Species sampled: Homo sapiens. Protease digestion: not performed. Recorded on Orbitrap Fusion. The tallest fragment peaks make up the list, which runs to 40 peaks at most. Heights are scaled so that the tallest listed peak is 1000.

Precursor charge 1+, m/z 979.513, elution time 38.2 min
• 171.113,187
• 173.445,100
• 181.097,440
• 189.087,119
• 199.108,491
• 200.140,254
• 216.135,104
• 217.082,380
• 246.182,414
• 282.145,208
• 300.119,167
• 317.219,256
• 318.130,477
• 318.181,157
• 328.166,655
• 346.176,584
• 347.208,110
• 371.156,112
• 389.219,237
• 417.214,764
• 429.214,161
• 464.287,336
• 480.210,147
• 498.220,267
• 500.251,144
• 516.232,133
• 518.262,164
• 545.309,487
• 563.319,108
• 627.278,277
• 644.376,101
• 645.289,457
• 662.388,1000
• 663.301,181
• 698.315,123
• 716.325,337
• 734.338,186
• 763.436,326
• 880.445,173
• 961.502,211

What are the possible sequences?
  SETPTFAKV (firm)

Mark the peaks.
int(TP-CO) 171.11
int(TP-H2O) 181.10
a2 189.09
int(TP) 199.11
int(AK) 200.14
b2 217.08
y2 246.18
y3 317.22
b3 318.13
int(PTF-H2O) 328.17
int(PTF) 346.18
int(FAK) 347.21
int(PTFA) 417.21
y4 464.29
b5-H2O 498.22
b5 516.23
int(PTFAK) 545.31
y6-H2O 644.38
b6-H2O 645.29
y6 662.39
b6 663.30
b7-H2O 716.33
b7 734.34
y7 763.44
precursor-H2O 961.50